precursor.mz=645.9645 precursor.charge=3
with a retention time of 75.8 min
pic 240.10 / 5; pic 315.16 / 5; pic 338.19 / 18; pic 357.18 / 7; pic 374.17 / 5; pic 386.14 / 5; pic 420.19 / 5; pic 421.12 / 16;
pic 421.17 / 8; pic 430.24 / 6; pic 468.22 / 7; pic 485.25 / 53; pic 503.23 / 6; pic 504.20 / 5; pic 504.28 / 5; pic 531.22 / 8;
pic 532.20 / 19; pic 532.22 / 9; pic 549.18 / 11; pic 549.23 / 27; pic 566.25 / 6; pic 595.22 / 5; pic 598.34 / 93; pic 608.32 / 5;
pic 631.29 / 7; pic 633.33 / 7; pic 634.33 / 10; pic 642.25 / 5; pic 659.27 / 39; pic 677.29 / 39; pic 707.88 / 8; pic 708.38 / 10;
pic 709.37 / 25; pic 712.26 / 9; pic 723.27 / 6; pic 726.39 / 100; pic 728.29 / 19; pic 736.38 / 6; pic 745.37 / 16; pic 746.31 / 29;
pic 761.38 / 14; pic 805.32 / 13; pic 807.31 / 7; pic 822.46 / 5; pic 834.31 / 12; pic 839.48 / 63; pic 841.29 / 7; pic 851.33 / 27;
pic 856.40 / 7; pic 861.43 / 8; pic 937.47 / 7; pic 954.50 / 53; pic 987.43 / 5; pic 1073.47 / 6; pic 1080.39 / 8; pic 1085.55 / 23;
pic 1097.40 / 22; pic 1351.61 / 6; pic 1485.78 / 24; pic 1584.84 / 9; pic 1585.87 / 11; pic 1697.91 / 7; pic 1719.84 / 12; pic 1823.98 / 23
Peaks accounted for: 338.19 y2, 485.25 y3, 598.34 y4, 726.39 y5, 839.48 y6, 954.50 y7, 1085.55 y8, 420.19 b3, 549.23 b4, 677.29 b5, 851.33 b6, 1097.40 b8, 468.22 y3-NH3, 709.37 y5-NH3, 822.46 y6-NH3, 937.47 y7-NH3, 240.10 b2-NH3, 531.22 b4-H2O, 532.20 b4-NH3, 659.27 b5-H2O, 834.31 b6-NH3, 1080.39 b8-NH3, 357.18 int DLQ, 421.12 int C[Propionamide]MD, 421.17 int QYE, 549.18 int QC[Propionamide]MD
Hits:
1) QQYEQC[Propionamide]MDLQLFYR - very strong, 99%
Mods: propionamide on C6; Calculated mass: 1934.8655 Da; Precursor mass error: +3.2 ppm; Matched intensity: 67%; Species: Homo sapiens

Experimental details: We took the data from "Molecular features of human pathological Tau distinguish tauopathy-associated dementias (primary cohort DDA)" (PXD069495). The sample was sourced from Homo sapiens. The sample: material: cerebral cortex; clinical group: Alzheimer disease; extract: sarkosyl-insoluble fraction. For digestion, trypsin was used. Mass spectrometer used: timsTOF Pro.